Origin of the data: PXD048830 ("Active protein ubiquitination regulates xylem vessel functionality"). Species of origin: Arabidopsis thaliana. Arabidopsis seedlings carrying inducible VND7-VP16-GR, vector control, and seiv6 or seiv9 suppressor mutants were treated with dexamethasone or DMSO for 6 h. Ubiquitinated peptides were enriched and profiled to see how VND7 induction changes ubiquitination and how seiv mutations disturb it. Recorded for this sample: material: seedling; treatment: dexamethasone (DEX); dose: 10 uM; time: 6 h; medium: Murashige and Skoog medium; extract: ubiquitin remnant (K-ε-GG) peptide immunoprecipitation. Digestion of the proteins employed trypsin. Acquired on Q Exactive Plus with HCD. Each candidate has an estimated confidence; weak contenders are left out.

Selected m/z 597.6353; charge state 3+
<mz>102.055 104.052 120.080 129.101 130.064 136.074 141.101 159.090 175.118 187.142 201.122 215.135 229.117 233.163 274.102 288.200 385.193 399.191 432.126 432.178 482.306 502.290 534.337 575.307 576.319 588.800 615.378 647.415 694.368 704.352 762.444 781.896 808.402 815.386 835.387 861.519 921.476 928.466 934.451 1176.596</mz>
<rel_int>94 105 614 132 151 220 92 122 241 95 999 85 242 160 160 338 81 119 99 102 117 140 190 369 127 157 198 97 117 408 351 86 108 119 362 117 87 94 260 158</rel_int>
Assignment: DLSDAIK[+114.0429]VMESALER, very strong
Modified residues: a diglycine remnant of ubiquitin on K7
Theoretical neutral mass: 1789.8880 Da
Precursor mass error: -2.2 ppm
Share of listed intensity explained: 46%
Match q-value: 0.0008
Peak identities: {"201.12": "a2", "704.35": "y6", "575.31": "y5", "835.39": "y7", "934.45": "y8", "229.12": "b2", "175.12": "y1", "274.10": "int SDA", "1176.60": "y9", "588.80": "y9^2+", "104.05": "M immonium", "102.06": "E immonium", "781.90": "y13^2+"}